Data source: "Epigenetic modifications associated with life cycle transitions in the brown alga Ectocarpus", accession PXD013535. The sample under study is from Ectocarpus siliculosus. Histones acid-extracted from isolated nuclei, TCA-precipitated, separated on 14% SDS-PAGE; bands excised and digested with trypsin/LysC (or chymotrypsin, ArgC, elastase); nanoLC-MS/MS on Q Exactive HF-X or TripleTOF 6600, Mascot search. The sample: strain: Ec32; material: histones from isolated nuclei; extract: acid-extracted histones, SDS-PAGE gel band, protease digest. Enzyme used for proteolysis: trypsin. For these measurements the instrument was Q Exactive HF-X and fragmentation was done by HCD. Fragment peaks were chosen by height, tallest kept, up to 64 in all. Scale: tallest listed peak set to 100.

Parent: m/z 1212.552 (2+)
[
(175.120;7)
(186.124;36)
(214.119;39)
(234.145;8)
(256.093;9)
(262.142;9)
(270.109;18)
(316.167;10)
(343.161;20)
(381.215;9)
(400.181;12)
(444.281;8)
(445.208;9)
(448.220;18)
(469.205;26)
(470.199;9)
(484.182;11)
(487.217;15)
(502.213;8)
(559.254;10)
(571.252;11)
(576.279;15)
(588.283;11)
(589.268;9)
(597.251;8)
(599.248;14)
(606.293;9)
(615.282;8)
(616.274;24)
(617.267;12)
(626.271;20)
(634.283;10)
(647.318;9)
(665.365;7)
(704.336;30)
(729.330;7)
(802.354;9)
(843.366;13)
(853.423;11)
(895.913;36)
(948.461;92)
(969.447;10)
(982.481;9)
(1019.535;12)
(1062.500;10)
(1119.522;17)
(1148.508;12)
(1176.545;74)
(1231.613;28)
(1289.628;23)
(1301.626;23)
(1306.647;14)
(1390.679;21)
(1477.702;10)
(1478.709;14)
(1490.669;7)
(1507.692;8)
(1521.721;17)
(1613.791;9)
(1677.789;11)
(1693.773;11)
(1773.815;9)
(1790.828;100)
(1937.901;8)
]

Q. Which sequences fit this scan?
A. NVEGSFPGDMTIGGNPFGAQWDK
Probability correct: 99%

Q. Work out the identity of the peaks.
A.
- 186.124: a2
- 214.119: b2
- 262.142: y2
- 270.109: PGD internal
- 343.161: b3
- 400.181: b4
- 448.220: y3
- 469.205: b5-H2O
- 487.217: b5
- 559.254: y4-NH3
- 576.279: y4
- 606.293: a6
- 615.282: PGDMTI internal
- 616.274: b6-H2O
- 634.283: b6
- 647.318: y5
- 704.336: y6
- 895.913: y17++
- 948.461: y8
- 969.447: y18++
- 1062.500: y9
- 1119.522: y10
- 1176.545: y11
- 1289.628: y12
- 1390.679: y13
- 1521.721: y14
- 1693.773: y16
- 1790.828: y17
- 1937.901: y18
Another precursor seems to contribute: IGAQGAVGEAQTQFGQSVAENIGNPVQEGMGQVFSK, charge 3, m/z 1211.93; its peaks: y2 234.145, y3 381.215, y6 665.365, y8 853.423, y12 1306.647